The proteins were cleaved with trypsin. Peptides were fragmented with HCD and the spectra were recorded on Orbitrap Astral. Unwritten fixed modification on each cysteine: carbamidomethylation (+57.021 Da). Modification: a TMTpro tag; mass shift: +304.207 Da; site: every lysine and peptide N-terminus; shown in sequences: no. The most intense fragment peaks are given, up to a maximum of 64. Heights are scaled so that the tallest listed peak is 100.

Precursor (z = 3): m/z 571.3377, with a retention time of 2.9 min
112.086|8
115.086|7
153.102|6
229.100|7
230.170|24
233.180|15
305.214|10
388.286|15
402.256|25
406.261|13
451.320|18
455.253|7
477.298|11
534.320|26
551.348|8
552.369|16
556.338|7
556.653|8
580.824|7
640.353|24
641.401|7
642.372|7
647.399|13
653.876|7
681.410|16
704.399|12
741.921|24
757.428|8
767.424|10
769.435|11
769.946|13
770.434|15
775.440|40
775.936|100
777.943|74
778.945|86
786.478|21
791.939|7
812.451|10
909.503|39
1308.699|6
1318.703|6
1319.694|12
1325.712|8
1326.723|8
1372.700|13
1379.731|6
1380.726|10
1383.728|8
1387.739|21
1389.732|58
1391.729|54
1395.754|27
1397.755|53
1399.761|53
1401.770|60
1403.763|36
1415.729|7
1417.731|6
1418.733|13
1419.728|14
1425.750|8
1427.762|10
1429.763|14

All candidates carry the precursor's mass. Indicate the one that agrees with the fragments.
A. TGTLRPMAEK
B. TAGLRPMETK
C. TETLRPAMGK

The peptide is TAGLRPMETK (B). b and y ion matches: 3 for A, 13 for B and 3 for C.

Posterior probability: 0.99
Identified fragments: 112.086 -> imm R-NH3; 305.214 -> cleaved tag; 402.256 -> b5++; 406.261 -> b1; 451.320 -> y1; 455.253 -> y5++; 477.298 -> b2; 534.320 -> b3; 552.369 -> y2; 580.824 -> b8++; 647.399 -> b4; 653.876 -> y9++; 681.410 -> y3; 786.478 -> b5-NH3; 812.451 -> y4; 909.503 -> y5